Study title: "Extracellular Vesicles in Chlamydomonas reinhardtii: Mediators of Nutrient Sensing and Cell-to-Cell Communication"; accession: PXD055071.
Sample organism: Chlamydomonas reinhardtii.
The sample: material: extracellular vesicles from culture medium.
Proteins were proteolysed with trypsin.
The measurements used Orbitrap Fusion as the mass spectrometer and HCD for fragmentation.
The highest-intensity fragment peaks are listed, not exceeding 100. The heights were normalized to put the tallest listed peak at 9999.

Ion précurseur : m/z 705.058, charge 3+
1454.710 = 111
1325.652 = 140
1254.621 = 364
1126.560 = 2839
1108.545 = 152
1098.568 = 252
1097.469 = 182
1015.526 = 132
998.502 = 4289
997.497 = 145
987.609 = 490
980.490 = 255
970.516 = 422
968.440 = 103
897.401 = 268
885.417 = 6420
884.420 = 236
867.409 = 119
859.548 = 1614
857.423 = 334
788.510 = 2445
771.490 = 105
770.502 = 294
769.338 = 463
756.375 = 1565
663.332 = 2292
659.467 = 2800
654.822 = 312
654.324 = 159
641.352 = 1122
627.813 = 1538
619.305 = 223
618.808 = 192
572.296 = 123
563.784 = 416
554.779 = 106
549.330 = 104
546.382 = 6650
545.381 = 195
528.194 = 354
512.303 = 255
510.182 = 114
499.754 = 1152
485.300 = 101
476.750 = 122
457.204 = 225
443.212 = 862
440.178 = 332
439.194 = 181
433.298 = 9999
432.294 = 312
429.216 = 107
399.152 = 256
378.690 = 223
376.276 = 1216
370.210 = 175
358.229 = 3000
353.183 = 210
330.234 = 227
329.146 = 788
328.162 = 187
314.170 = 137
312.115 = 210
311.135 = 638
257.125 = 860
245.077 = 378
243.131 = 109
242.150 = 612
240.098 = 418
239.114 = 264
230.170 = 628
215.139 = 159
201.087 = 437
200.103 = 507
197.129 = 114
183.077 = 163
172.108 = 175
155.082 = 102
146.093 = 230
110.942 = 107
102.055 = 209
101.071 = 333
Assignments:
- 101.071: immonium Q
- 102.055: immonium E
- 155.082: int PG
- 172.108: int QA-CO
- 183.077: int AE-H2O
- 200.103: int QA
- 201.087: int AE
- 230.170: intact tag
- 242.150: int LQ
- 245.077: int ED
- 257.125: int QQ
- 311.135: int QAE-H2O
- 314.170: int AEI
- 328.162: int QQA
- 329.146: int QAE
- 330.234: y4^2
- 358.229: b1
- 370.210: int LQQ
- 376.276: y1
- 399.152: int PGED
- 433.298: y2
- 457.204: int QQAE
- 485.300: y7-H2O^2
- 512.303: b3
- 528.194: int PGEDE
- 546.382: y3
- 549.330: y8-H2O^2
- 641.352: b4
- 659.467: y4
- 756.375: b5
- 770.502: y5-H2O
- 771.490: y5-NH3
- 788.510: y5
- 857.423: a6
- 859.548: y6
- 867.409: b6-H2O
- 885.417: b6
- 980.490: b7-H2O
- 987.609: y7
- 998.502: b7
- 1098.568: a8
- 1108.545: b8-H2O
- 1126.560: b8
- 1254.621: b9
- 1325.652: b10
- 1454.710: b11
First choice: (+229.16)-QPGEDELQQAEILGK(+229.16)
Match confidence: 0.99
Intensity explained: 81%
Bonds covered: 13 of 14
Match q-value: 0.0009
Residues the ladder does not order: P2-G3